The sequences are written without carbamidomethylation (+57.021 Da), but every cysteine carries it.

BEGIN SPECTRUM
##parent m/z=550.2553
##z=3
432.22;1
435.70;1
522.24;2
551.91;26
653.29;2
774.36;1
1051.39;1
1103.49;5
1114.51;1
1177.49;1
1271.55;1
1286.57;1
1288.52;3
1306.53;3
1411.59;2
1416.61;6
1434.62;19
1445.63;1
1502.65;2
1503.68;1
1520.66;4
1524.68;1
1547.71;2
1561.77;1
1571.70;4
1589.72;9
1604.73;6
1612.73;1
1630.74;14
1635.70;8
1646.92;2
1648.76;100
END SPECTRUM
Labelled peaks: y8^2 = 432.22, y10 = 1177.49, y11^2 = 653.29, y12 = 1434.62, y13 = 1547.71, y13^2 = 774.36, b8^2 = 522.24, b9 = 1114.51, b12 = 1445.63, b13 = 1502.65, y12-H2O = 1416.61, precursor = 1648.76
Rank 1: TIEKFEKEAAEMGK + a calcium ion in place of two protons (+37.947 Da) (site open) (90%)
Observed mass: 1647.744 Da

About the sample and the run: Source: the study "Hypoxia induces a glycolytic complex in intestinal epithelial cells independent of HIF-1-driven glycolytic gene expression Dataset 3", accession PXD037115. In terms of species, the sample is from Homo sapiens. Conditions of this sample: strain: Caco-2; material: cells. Proteolysis: trypsin. Acquired on Q Exactive. These are deconvoluted peaks, so an ion of higher charge, the precursor included, can appear at its 1+ m/z.